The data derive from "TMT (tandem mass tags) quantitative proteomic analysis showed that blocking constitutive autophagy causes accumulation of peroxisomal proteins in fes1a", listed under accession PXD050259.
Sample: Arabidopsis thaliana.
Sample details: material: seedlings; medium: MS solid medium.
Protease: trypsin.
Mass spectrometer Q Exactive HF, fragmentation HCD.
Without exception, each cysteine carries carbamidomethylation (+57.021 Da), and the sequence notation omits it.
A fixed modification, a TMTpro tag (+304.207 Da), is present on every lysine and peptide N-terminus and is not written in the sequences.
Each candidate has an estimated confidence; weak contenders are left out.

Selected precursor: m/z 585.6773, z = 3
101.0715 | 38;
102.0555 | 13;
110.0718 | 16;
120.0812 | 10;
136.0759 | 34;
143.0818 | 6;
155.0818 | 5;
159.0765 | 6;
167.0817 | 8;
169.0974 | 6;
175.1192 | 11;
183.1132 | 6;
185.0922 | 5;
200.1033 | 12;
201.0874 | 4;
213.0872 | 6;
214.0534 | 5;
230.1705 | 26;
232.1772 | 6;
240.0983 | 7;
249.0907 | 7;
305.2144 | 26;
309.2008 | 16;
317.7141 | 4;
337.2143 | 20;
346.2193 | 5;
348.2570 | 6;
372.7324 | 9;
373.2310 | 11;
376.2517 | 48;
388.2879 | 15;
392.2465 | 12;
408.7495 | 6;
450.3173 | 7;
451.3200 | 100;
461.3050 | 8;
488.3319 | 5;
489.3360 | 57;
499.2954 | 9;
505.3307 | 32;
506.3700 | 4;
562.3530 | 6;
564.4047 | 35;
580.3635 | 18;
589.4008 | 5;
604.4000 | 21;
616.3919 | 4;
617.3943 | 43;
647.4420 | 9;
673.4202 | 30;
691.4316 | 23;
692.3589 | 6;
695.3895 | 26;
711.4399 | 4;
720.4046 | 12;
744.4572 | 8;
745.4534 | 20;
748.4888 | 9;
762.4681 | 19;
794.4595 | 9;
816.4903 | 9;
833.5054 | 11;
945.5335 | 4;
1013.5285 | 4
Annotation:
451.3200  y1 +K
580.3635  y2 +E
695.3895  y3 +D
794.4595  y4 +V
392.2465  b1 +S
505.3307  b2 +I
604.4000  b3 +V
691.4316  b4 +S
762.4681  b5 +A
833.5054  b6 +A
562.3530  y2-H2O
673.4202  b4-H2O
744.4572  b5-H2O
101.0715  immonium Q
102.0555  immonium E
305.2144  cleaved tag
ID: SIVSAAQVDEK (prob. 99%)
Monoisotopic mass: 1754.0071 Da
Mass error: +1.7 ppm
Matched intensity: 40%
Backbone bonds with an ion: 10 of 10
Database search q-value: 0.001
Order not fixed by the main ion series: none